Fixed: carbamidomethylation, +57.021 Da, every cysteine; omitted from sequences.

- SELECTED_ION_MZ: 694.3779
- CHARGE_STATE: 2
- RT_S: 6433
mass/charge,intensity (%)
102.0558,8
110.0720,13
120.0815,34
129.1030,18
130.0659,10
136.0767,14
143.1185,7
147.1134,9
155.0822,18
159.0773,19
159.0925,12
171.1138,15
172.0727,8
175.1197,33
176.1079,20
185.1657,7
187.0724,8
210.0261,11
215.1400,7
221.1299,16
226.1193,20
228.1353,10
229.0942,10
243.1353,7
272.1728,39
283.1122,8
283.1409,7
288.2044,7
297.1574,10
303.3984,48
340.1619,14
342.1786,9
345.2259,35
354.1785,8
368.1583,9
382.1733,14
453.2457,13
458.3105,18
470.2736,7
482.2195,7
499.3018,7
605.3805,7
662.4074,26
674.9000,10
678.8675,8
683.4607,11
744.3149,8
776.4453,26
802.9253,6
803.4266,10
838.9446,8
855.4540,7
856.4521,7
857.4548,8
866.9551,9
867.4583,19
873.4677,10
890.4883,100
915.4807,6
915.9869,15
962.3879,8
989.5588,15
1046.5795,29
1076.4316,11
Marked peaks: y(1) at 175.1197; y(2) at 288.2044; y(3) at 345.2259; y(4) at 458.3105; y(5) at 605.3805; y(6) at 662.4074; y(7) at 776.4453; y(8) at 890.4883; y(9) at 989.5588; y(10) at 1046.5795; b(2) at 171.1138; b(3) at 228.1353; b(4) at 342.1786; y(8)-NH3 at 873.4677; b(5)-NH3 at 382.1733; a(2) at 143.1185; int(GN) at 172.0727; int(NN) at 229.0942; imm(F) at 120.0815
Top hit: LGGNGVNNGFLGLR
Confidence in the match: 99%
Other contenders: nothing close
PTMs: none | Molecular formula: C60H98N20O18 | Calculated monoisotopic mass: 1386.7368 Da | Precursor mass error: +3.2 ppm | Matched intensity: 43% | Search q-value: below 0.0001 | Organism: Drosophila melanogaster | Precursor neutral mass: 1386.741 Da | Order not shown by the fragments: L1-G2

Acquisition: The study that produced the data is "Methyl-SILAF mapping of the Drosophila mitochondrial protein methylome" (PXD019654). organism=Drosophila melanogaster. Digestion of the proteins employed trypsin. Method used for fragmentation: HCD.